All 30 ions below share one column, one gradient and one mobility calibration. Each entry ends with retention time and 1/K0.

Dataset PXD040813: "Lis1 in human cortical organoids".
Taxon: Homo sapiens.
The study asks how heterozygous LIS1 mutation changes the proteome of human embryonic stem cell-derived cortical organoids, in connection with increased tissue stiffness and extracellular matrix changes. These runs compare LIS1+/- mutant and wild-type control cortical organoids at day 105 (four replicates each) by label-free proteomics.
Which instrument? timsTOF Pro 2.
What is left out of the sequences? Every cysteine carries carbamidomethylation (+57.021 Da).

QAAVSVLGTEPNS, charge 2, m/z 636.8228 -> 1/K0 0.899, RT 42.4 min
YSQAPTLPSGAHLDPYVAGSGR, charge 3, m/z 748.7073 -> 1/K0 0.892, RT 48.9 min
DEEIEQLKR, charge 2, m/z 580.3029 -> 1/K0 0.869, RT 17.6 min
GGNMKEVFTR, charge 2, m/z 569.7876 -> 1/K0 0.874, RT 15.5 min
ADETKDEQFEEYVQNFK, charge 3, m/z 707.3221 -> 1/K0 0.890, RT 53.1 min
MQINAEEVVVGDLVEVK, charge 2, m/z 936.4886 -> 1/K0 1.092, RT 73.1 min
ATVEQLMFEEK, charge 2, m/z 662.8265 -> 1/K0 0.914, RT 51.6 min
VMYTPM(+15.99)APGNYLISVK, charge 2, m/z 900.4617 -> 1/K0 1.076, RT 59.7 min
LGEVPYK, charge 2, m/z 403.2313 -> 1/K0 0.747, RT 20.9 min
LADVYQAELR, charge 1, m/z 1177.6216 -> 1/K0 1.471, RT 38.5 min
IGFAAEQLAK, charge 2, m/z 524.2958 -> 1/K0 0.854, RT 39.4 min
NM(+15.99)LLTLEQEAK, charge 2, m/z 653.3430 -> 1/K0 0.935, RT 41.4 min
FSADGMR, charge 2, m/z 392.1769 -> 1/K0 0.721, RT 14.3 min
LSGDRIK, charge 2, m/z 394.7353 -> 1/K0 0.738, RT 3.8 min
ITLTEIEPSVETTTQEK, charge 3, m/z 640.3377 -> 1/K0 0.889, RT 53.8 min
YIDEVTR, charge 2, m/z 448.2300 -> 1/K0 0.766, RT 16.0 min
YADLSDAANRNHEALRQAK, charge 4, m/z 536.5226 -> 1/K0 0.795, RT 20.3 min
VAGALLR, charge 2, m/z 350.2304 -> 1/K0 0.711, RT 25.0 min
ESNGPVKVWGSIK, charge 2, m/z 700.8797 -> 1/K0 0.951, RT 34.7 min
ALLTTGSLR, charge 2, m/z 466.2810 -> 1/K0 0.795, RT 33.1 min
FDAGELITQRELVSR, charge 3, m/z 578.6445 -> 1/K0 0.778, RT 53.4 min
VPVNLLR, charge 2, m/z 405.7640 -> 1/K0 0.762, RT 34.7 min
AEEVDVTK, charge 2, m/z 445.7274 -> 1/K0 0.740, RT 9.4 min
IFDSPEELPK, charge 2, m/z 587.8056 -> 1/K0 0.839, RT 43.6 min
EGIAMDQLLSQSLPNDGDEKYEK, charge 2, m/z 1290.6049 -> 1/K0 1.258, RT 61.6 min
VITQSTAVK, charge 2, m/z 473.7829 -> 1/K0 0.789, RT 14.2 min
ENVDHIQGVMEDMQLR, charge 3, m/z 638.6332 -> 1/K0 0.800, RT 53.4 min
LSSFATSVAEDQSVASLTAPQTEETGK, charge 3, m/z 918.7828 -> 1/K0 0.960, RT 58.9 min
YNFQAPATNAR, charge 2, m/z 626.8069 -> 1/K0 0.898, RT 27.7 min
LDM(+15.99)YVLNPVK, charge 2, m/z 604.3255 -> 1/K0 0.894, RT 43.5 min